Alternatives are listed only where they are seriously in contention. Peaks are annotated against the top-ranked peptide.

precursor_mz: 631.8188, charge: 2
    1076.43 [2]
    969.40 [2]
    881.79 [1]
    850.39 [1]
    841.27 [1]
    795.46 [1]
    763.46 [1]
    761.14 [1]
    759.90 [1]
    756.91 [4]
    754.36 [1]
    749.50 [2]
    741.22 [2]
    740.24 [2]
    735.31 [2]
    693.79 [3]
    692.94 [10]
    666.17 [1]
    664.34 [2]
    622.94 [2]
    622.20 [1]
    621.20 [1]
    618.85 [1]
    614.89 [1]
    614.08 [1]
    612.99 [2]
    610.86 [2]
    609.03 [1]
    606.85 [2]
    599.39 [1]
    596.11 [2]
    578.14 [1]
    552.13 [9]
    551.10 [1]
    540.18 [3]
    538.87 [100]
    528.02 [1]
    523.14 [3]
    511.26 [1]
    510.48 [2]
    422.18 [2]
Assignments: {"523.14": "y(5)", "735.31": "y(7) +VI", "1076.43": "y(10) +PED", "538.87": "y(10) 2+", "740.24": "b(7)", "622.94": "p-H2O 2+"}
Assignment: ADPEDVITGAFK (0.99)
Modifications: none | Elemental formula: C56H87N13O20 | Matched intensity: 61% | Measured neutral mass: 1261.623 Da

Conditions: The proteins were cleaved with trypsin. MS2 fragmentation method: CID. Fragment m/z values are accurate only to about 0.5.